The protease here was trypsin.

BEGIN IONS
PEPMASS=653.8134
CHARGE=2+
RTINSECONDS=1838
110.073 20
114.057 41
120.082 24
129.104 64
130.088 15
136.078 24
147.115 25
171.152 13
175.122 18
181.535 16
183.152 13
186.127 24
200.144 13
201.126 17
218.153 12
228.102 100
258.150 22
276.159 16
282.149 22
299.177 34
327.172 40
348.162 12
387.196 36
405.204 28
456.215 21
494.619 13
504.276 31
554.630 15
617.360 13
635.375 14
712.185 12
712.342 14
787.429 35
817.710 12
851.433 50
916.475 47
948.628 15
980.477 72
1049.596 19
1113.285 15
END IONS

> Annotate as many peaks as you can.
114.057 b1; 129.104 y1-18; 130.088 y1-17; 147.115 y1; 228.102 b2; 258.150 y2-18; 276.159 y2; 299.177 a3; 327.172 b3; 348.162 internal-SM[Oxidation]I; 387.196 y3-18; 405.204 y3; 456.215 b4; 504.276 y4; 617.360 y5; 787.429 y7-64; 851.433 y7; 916.475 y8-64; 980.477 y8

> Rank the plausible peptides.
[Acetyl]-ANVESM[Oxidation]IVEEK (confidence 0.99)